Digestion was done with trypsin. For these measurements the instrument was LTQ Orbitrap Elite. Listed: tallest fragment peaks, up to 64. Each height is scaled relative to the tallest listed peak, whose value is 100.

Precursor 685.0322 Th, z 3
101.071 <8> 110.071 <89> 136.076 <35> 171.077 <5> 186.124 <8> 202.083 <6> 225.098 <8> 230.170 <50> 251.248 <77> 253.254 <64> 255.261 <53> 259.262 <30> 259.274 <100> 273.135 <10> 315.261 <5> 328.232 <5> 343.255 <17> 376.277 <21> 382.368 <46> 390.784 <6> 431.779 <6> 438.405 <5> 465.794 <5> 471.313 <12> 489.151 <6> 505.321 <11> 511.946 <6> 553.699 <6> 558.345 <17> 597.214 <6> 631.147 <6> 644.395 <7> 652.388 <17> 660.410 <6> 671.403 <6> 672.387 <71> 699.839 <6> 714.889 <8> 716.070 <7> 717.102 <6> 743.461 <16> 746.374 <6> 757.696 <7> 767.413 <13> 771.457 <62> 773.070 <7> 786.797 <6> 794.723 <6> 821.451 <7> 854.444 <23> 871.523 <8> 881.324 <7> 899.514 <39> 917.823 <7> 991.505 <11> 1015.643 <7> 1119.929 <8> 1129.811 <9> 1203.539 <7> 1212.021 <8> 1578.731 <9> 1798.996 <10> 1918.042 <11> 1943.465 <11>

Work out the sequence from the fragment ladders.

The 3+ precursor ion, m/z 685.0322, has neutral mass 2052.075 Da.

y ladder (C-terminus first), start = water + proton (19.018):
y1 376.277: +357.259 = K(+229.16)
y2 505.321: +129.044 = E
y3 652.388: +147.067 = F
y4 767.413: +115.025 = D
y5 854.444: +87.031 = S
y6 991.505: +137.061 = H
Between the last y ion and the whole peptide (MH+): 1061.58 = residues left unassigned

b ladder, starting at 1.007 for a proton, read from the N-terminus:
b1 343.255: +342.248 = L/I with the terminal +229.16
b2 471.313: +128.058 = Q
b3 558.345: +87.032 = S
b4 672.387: +114.042 = N
b5 771.457: +99.070 = V
b6 899.514: +128.057 = Q

The complement of y 991.505 lies 163.07 from b 899.514: Y

The peptide in the match is [TMT6plex]-IQSNVQYHSDFEK[TMT6plex], at 2052.068 Da by calculation. Note that the steps do not separate L from I.

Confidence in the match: confident
Peaks accounted for: {"y1": 376.277, "y2": 505.321, "y3": 652.388, "y4": 767.413, "y5": 854.444, "y6": 991.505, "b1": 343.255, "b2": 471.313, "b3": 558.345, "b4": 672.387, "b5": 771.457, "b6": 899.514, "a1": 315.261, "a4": 644.395, "a5": 743.461, "a6": 871.523, "imm Q": 101.071, "imm H": 110.071, "imm Y": 136.076, "intact tag": 230.170}